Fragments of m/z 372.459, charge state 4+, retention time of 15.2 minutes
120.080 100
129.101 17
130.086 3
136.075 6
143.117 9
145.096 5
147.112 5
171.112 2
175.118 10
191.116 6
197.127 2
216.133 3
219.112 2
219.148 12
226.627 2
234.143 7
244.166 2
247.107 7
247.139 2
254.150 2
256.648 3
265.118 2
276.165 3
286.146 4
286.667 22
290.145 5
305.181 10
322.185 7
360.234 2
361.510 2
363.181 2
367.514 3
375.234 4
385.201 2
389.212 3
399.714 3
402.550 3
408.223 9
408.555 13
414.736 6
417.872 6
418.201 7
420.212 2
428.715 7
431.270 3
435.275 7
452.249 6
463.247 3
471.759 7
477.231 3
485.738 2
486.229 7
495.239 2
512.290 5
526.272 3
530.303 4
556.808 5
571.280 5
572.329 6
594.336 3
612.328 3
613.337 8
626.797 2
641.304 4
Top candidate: FVQGINSKTHVTR
Probability correct: 0.99
Mods: none
Monoisotopic mass: 1485.8052 Da
Intensity explained: 44%
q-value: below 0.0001
Source protein: Guanyl-specific ribonuclease pgl-1 (pgl-1, Q9TZQ3)
Protein's organism: Caenorhabditis elegans
Measured neutral mass: 1485.807 Da
Order not shown by the fragments: F1-V2, G4-I5, S7-K8
Ion assignments: y1 at 175.118; y2 at 276.165; y3 at 375.234; y4 at 512.290; y4^2+ at 256.648; y5 at 613.337; y7^2+ at 414.736; y8^2+ at 471.759; y10^2+ at 556.808; b2 at 247.139; y8-17^2+ at 463.247; y11-17^2+ at 612.328; a2 at 219.148; internal GI-28 at 143.117; internal GI at 171.112; internal SK at 216.133; immonium F at 120.080

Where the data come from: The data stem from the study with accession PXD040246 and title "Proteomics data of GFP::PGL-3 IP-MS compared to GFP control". Material from Caenorhabditis elegans was analysed. Sample conditions: material: embryos; treatment: heat stress (26 °C); extract: GFP-Trap immunoprecipitation. Digestion was done with trypsin. The instrument in this experiment was Orbitrap Exploris 480; ions were fragmented by HCD.